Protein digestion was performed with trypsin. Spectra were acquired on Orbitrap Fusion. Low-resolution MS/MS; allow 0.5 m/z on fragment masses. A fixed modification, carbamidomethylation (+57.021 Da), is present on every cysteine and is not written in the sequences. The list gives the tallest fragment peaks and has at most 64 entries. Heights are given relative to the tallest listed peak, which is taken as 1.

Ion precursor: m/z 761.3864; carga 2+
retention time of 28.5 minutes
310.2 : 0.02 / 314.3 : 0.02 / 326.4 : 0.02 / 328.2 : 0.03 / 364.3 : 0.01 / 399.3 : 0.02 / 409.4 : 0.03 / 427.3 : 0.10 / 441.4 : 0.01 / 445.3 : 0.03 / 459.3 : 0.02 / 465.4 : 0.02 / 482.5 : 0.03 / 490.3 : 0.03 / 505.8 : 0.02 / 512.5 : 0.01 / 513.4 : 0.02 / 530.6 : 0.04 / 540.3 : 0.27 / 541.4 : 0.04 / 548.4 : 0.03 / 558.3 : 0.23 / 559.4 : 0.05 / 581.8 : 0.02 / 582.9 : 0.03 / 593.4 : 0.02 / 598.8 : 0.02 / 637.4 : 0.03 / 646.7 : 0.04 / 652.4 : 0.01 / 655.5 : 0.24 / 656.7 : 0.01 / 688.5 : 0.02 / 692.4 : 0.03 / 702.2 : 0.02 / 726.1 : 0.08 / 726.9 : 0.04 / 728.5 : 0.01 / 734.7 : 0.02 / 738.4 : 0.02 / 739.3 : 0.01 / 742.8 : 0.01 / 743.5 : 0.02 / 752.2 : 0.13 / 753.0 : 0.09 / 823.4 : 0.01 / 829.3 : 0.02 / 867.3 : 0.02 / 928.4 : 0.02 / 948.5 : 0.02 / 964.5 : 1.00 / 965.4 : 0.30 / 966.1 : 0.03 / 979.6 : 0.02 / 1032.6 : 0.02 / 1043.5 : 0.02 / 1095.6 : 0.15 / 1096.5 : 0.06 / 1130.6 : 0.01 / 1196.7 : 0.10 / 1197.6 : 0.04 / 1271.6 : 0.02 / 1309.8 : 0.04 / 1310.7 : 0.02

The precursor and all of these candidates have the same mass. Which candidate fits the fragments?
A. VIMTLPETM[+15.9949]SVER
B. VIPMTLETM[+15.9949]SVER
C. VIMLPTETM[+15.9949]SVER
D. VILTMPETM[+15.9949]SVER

D; VILTMPETM[+15.9949]SVER. Matches (b and y ions) = 11 for A, 10 for B, 7 for C and 16 for D.

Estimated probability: 99%
Interpreted peaks: 409.4 (b(4)-H2O); 427.3 (b(4)); 490.3 (y(4)); 530.6 (a(5)); 540.3 (b(5)-H2O); 548.4 (y(9)^2+); 558.3 (b(5)); 559.4 (b(5) 13C); 598.8 (y(10)^2+); 637.4 (y(5)); 655.5 (b(6)); 656.7 (b(6) 13C); 738.4 (y(6)); 752.2 (precursor-H2O^2+); 964.5 (y(8)); 965.4 (y(8) 13C); 1032.6 (b(9)); 1095.6 (y(9)); 1096.5 (y(9) 13C); 1196.7 (y(10)); 1197.6 (y(10) 13C); 1309.8 (y(11)); 1310.7 (y(11) 13C)